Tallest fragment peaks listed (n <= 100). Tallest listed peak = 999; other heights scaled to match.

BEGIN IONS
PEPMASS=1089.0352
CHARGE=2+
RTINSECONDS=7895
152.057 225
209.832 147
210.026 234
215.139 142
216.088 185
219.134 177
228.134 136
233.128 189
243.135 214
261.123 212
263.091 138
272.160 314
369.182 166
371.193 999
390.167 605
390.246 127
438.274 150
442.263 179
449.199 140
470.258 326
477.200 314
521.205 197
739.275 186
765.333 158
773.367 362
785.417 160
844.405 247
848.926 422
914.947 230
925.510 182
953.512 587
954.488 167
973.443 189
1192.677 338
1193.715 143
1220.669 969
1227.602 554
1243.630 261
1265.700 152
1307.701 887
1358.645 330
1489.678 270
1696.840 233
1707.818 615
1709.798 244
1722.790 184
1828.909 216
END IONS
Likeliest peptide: LEQVPTREPGISPYEMMLS
Confidence: 0.90
Other possibilities: none found
Chemical formula: C95H153N23O31S2; Calculated monoisotopic mass: 2176.0544 Da; Precursor mass error: +0.7 ppm; Bond coverage: 8 of 18; Precursor neutral mass: 2176.056 Da
Interpreted peaks: b3 371.193, b11 1220.669, b12 1307.701, y15 1707.818, internal PYE 390.167, b8 953.512, b15^2+ 848.926, a11 1192.677, b4 470.258, internal SPYE 477.200, b15 1696.840, b2 243.135, internal PY 261.123, internal PYEM 521.205, internal PY-28 233.128, a8 925.510, y2 219.134, internal PYEMML 765.333, a2 215.139, internal MM 263.091, internal QV 228.134

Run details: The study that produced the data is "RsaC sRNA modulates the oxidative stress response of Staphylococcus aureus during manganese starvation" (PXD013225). Biological source: Staphylococcus aureus. Experimental condition: material: cytoplasmic proteins; method: label-free nanoLC-MS/MS. Protease for the digest: trypsin.